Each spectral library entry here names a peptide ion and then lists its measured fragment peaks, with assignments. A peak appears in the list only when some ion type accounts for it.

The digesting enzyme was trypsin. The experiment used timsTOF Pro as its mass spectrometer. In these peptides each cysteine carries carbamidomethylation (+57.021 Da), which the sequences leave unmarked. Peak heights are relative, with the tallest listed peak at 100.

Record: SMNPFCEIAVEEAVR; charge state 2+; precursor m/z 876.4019
219.076  7.6% "b2",
333.116  14.5% "b3",
430.178  8.7% "b4",
474.270  11.9% "y4",
560.212  8.4% "b5-NH3",
603.298  65.3% "y5",
701.336  10.8% "y12-H2O++",
702.375  30.4% "y6",
710.347  100.0% "y12++",
737.268  9.9% "b6",
755.390  8.4% "y7-H2O",
758.858  19.8% "y13-NH3++",
767.367  46.5% "y13++",
773.412  56.2% "y7",
867.895  11.7% "parent-NH3++",
886.483  37.2% "y8",
961.387  8.2% "b8-H2O",
1015.524  13.5% "y9",
1016.526  14.0% "y9 isotope",
1149.485  24.4% "b10",
1175.557  19.5% "y10"
How sure: very high

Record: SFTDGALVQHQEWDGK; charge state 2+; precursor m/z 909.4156
319.157  17.6% "y3",
490.183  34.6% "b5-H2O",
561.230  38.0% "b6-H2O",
579.236  54.3% "b6",
620.310  17.6% "y10++",
664.326  20.6% "a7",
684.329  75.0% "y12++",
692.324  22.6% "b7",
762.349  22.8% "y6",
791.387  49.3% "b8",
792.367  60.1% "y14++",
836.358  13.8% "b15++",
865.903  20.6% "y15++",
899.389  77.5% "y7",
900.904  49.6% "parent-NH3++",
902.421  23.6% "b9-NH3",
919.450  28.8% "b9",
1027.447  100.0% "y8",
1126.511  40.1% "y9",
1221.584  14.1% "y10-H2O",
1239.615  26.0% "y10"
How sure: very high